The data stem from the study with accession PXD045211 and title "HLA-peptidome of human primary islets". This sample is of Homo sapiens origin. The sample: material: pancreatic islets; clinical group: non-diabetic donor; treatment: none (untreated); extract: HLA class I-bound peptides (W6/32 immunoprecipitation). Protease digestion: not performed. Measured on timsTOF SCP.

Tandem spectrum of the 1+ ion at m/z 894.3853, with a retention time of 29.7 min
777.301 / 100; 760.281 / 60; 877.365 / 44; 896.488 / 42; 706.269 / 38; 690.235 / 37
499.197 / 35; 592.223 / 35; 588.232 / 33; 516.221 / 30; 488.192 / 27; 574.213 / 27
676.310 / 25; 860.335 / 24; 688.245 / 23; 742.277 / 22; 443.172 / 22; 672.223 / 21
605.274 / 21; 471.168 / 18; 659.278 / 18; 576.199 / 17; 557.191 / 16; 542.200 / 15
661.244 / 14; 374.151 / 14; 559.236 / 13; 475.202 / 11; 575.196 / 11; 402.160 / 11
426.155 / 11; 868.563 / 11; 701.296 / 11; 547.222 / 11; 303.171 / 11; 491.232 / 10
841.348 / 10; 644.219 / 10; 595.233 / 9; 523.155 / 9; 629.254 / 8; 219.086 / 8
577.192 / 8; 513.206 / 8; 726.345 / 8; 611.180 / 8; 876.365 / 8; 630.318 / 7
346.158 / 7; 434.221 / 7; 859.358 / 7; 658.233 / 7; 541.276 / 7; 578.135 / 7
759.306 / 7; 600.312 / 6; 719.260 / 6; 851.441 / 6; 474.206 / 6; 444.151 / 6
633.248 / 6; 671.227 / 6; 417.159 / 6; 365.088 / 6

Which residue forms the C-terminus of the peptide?
Valine, written V.

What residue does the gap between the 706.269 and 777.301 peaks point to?
The difference is 71.032, which corresponds to alanine (A), residue mass 71.037.

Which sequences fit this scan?
SMANGMNAV
P(correct): 99%

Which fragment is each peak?
303.171 = y3 | 434.221 = y4 | 491.232 = y5 | 605.274 = y6 | 676.310 = y7 | 219.086 = b2 | 592.223 = b6 | 706.269 = b7 | 777.301 = b8 | 474.206 = y5-NH3 | 659.278 = y7-NH3 | 443.172 = b5-H2O | 444.151 = b5-NH3 | 574.213 = b6-H2O | 575.196 = b6-NH3 | 688.245 = b7-H2O | 759.306 = b8-H2O | 760.281 = b8-NH3 | 876.365 = prec-H2O | 877.365 = prec-NH3 | 374.151 = internal-MANG | 417.159 = internal-NGMN